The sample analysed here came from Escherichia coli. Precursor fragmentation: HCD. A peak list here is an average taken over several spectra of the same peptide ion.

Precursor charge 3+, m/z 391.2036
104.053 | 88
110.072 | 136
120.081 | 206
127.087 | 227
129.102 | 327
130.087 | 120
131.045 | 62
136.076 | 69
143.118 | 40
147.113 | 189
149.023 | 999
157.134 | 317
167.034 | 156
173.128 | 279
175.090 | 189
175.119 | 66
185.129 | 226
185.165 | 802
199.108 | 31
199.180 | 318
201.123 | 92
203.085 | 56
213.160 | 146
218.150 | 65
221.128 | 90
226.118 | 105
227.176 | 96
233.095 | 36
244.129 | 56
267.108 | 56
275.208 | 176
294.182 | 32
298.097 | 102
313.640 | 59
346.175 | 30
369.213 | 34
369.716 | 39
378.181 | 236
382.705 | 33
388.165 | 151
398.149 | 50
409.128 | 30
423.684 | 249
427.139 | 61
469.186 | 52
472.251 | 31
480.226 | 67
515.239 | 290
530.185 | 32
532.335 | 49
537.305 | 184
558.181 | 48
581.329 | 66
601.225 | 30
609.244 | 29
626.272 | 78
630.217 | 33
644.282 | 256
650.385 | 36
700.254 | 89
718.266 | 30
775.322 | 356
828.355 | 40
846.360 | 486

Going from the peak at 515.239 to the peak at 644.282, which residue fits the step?
The residue matching the gap of 129.043 is glutamate (E), residue mass 129.043.

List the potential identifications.
1. VIIAMEHC(cam)AK	high, 99%

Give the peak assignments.
104.053	imm. M
110.072	imm. H
129.102	y1-H2O
130.087	y1-NH3
147.113	y1
157.134	internal-IA-CO
175.090	internal-AM-CO
185.129	internal-IA
185.165	a2
199.180	internal-II-CO
201.123	y2-NH3
203.085	internal-AM
213.160	b2
218.150	y2
227.176	internal-II
267.108	internal-EH
298.097	internal-HC(cam)
313.640	y5-H2O++
378.181	y3
388.165	y6++
398.149	internal-MEH
409.128	internal-EHC(cam)-H2O
423.684	y7++
427.139	internal-EHC(cam)
469.186	internal-AMEH
480.226	y8++
515.239	y4
558.181	internal-MEHC(cam)
626.272	y5-H2O
644.282	y5
775.322	y6
828.355	y7-H2O
846.360	y7

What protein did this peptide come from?
Acetate CoA-transferase subunit beta (atoA, P76459), residues 135 to 144.

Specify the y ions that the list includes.
y1, y2, y3, y4, y5, y6, y7 and y8.

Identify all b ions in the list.
b2.